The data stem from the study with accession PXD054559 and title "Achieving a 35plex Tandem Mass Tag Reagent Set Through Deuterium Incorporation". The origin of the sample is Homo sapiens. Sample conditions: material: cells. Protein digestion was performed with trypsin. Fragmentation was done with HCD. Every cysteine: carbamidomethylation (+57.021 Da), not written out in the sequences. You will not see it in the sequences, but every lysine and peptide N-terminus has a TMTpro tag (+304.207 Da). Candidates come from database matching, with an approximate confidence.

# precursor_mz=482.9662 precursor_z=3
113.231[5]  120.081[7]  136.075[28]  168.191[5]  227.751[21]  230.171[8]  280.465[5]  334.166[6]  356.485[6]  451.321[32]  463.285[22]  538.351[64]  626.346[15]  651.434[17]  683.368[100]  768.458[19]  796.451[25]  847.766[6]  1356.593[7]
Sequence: GTYGILSK
Conf.: high, 99%
Modifications: only the fixed ones | Error: +2.0 ppm | Bond coverage: 6 of 7 | Measured neutral mass: 1445.877 Da | Order not shown by the fragments: G1-T2
Fragment assignments: 683.37 = b4, 538.35 = y2, 451.32 = y1, 136.08 = imm. Y, 796.45 = b5, 463.29 = b2, 768.46 = a5, 651.43 = y3, 626.35 = b3